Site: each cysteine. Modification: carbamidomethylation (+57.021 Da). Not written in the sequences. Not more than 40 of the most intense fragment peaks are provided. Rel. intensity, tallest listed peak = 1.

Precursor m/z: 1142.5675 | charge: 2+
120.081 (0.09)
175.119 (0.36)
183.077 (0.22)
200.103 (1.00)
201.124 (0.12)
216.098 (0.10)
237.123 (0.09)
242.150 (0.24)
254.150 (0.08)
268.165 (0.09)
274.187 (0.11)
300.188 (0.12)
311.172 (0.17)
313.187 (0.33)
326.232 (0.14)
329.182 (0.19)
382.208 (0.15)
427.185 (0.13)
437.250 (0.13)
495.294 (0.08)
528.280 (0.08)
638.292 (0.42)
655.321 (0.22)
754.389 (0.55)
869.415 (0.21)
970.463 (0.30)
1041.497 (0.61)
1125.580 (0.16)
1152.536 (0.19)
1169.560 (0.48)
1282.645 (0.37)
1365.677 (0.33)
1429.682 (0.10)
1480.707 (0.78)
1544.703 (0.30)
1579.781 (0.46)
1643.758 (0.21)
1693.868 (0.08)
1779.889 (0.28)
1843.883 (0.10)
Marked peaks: 175.119 y1 +R; 274.187 y2 +V; 437.250 y3 +Y; 655.321 y4 +W[+31.9898]; 754.389 y5 +V; 869.415 y6 +D; 970.463 y7 +T; 1041.497 y8 +A; 1169.560 y9 +Q; 1282.645 y10 +L; 1429.682 y11 +M[+15.9949]; 1544.703 y12 +D; 1843.883 y15 +SLV; 200.103 b2 +AQ; 313.187 b3 +L; 528.280 b5 +QS; 638.292 y4-NH3; 1152.536 y9-NH3; 1365.677 y11-CH4SO; 1480.707 y12-CH4SO; 1579.781 y13-CH4SO; 1779.889 y15-CH4SO; 183.077 b2-NH3; 201.124 SL internal; 216.098 QS internal; 242.150 QL internal; 311.172 LQS-H2O internal; 329.182 LQS internal
Candidates, best first:
1. AQLQSLVDM[+15.9949]LQATDVW[+31.9898]YVR 90%
Formula: C100H158N26O33S | Matched intensity: 86% | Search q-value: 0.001 | Precursor neutral mass: 2283.120 Da

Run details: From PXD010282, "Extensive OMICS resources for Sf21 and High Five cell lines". The study covers Spodoptera frugiperda and Trichoplusia ni. The sample: strain: Sf21; material: cells; extract: tryptic peptides, high pH reversed-phase prefractionated; method: MaxQuant Andromeda peak list, HCD FTMS. The peptides come from proteins digested with trypsin. Multiply charged fragments may be listed at their singly charged m/z, since the data were charge-deconvoluted.